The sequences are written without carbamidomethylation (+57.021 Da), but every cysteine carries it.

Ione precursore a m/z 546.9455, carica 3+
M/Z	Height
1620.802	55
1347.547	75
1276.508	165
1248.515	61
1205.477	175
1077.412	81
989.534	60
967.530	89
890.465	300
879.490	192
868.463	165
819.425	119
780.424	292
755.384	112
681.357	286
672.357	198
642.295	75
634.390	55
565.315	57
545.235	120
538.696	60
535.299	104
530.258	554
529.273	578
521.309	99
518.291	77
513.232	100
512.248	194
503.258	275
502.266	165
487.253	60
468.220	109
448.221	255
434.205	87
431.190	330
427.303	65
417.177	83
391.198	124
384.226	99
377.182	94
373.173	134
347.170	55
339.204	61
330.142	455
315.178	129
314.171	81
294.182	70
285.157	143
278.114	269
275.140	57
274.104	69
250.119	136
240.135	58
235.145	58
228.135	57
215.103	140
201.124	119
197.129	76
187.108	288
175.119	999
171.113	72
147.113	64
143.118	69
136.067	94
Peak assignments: 175.119 = y1, 535.299 = y4, 672.357 = y5, 819.425 = y6, 890.465 = y7, 989.534 = y8
What it could be:
1. QIYNMVAFHNFVR (99%)
Molecular formula: C76H111N21O18S
Calculated monoisotopic mass: 1637.8137 Da
Matched intensity: 18%
Bonds covered: 6 of 12
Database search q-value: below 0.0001
Order taken from the database: Q1-M5, N10-V12

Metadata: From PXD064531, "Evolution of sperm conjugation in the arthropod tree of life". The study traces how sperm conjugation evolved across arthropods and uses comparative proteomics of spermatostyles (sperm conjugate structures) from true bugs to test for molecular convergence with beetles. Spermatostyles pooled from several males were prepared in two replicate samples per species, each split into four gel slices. Sample conditions: organism: Cuerna striata; material: spermatostyles (pooled from several males); extract: SDS-PAGE gel slice, in-gel tryptic digest; fraction: gel slice 3. Digestion was done with trypsin. Mass spectrometer: Orbitrap Fusion Lumos.